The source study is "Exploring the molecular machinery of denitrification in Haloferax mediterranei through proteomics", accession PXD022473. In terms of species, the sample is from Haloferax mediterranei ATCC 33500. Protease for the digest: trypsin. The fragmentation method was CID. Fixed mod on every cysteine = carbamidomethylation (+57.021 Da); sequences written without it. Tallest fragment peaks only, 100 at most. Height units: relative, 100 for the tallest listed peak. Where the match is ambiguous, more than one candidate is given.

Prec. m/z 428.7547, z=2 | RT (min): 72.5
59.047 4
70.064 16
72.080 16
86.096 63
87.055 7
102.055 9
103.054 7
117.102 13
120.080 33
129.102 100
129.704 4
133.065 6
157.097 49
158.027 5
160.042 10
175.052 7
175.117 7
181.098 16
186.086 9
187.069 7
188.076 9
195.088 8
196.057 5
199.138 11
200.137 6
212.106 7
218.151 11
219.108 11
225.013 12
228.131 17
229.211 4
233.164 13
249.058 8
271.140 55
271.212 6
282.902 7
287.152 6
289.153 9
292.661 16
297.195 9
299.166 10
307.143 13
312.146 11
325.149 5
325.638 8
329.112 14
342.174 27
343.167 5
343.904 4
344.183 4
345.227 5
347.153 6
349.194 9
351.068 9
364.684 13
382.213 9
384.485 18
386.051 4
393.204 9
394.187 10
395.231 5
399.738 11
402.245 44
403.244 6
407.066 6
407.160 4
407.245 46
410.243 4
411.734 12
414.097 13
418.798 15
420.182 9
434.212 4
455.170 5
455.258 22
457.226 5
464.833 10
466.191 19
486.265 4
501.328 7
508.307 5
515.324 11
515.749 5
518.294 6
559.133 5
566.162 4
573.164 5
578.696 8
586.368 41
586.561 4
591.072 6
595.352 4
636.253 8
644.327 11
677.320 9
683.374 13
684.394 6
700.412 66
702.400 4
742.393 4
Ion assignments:
mz,ion
86.096,imm. L/I
87.055,imm. N
129.102,a1
157.097,b1
175.117,y1
271.140,b2
325.149,b3-17
342.174,b3
402.245,y3
455.258,b4
515.324,y4
586.368,y5
683.374,y6-17
700.412,y6
Candidates:
* [Carbamyl]-INALLNR [strong, 85%]
Formula: C36H65N13O11 | Theoretical neutral mass: 855.4927 Da | Matched intensity: 40% | Cleavages seen: 5 of 6 | Residues whose order the peaks leave open: L5-N6